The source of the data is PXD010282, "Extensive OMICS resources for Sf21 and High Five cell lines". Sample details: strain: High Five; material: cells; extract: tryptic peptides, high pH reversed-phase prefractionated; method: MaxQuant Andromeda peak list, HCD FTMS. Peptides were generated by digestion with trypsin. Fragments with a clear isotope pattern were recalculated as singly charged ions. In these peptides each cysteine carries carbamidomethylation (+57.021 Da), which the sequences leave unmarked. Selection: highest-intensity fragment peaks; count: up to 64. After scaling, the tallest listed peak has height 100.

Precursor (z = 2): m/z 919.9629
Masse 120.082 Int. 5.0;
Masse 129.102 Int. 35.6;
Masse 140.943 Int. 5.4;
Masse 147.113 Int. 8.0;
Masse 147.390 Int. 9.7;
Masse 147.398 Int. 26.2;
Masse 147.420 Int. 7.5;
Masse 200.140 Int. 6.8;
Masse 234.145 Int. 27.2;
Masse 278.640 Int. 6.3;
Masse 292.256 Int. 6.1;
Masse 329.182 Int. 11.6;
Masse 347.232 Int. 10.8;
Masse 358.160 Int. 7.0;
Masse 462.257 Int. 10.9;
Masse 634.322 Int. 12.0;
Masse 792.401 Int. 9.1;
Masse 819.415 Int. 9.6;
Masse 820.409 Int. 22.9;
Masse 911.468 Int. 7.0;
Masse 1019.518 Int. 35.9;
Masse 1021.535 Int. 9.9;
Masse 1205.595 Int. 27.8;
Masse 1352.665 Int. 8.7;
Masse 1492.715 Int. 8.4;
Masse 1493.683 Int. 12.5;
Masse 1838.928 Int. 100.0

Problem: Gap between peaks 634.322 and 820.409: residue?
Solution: The spacing of 186.087 matches tryptophan (W), whose residue mass is 186.079.

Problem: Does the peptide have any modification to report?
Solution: The answer is no.

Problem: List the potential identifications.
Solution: KAEASFWTVEEVDLSK - 0.99

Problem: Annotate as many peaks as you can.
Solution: 120.082 -> imm. F, 129.102 -> y1-H2O, 147.113 -> y1, 200.140 -> b2, 234.145 -> y2, 329.182 -> b3, 347.232 -> y3, 358.160 -> internal VEE, 462.257 -> y4, 634.322 -> b6, 819.415 -> y7, 820.409 -> b7, 1019.518 -> y9, 1205.595 -> y10, 1352.665 -> y11, 1492.715 -> b13, 1838.928 -> p

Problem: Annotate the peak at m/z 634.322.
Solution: m/z 634.322 is identified as b6, representing the first 6 residues (KAEASF), charge 1+.

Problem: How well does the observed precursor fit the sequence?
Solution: The computed m/z is 919.9622; the error is therefore +0.8 ppm.

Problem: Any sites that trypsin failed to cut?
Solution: The peptide has 1, after K1.